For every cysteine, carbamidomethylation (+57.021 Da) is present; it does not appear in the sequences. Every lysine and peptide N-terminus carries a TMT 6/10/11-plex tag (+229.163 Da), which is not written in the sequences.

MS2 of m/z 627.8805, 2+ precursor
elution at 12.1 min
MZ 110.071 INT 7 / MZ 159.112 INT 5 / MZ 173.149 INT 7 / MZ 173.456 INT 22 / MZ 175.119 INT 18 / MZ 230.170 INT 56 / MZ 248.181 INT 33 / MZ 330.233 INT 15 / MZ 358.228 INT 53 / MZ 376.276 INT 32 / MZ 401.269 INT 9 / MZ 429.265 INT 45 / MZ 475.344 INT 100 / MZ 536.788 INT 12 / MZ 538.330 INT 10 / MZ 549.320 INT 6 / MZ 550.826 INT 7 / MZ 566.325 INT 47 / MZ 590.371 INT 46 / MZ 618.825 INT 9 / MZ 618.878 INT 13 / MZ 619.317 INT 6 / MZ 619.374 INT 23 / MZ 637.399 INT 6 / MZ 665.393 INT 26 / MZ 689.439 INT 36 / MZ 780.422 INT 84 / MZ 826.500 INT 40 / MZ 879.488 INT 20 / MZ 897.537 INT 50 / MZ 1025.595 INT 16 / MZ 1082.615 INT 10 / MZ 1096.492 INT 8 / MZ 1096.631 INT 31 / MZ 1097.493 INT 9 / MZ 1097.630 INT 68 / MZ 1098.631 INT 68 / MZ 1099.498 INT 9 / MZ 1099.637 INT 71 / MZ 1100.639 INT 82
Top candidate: QAHVDVK (99%)
Calculated monoisotopic mass: 1253.7498 Da
Backbone bonds with an ion: 6 of 6
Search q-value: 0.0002
Source protein: Succinate--CoA ligase [ADP-forming] subunit beta, mitochondrial (SUCLA2, Q9P2R7)
Residues whose order the peaks leave open: none
Annotation: 110.07 imm. H, 230.17 cleaved tag, 330.23 a1, 358.23 b1, 376.28 y1, 401.27 a2, 429.27 b2, 475.34 y2, 538.33 a3, 566.33 b3, 590.37 y3, 618.88 prec-H2O^2+, 619.37 prec-NH3^2+, 637.40 a4, 665.39 b4, 689.44 y4, 780.42 b5, 826.50 y5, 879.49 b6, 897.54 y6

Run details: The sample material stems from Homo sapiens. Experimental condition: material: sperm from semen; clinical group: normal. The digest was prepared with trypsin. Which instrument and fragmentation? Orbitrap Fusion and HCD.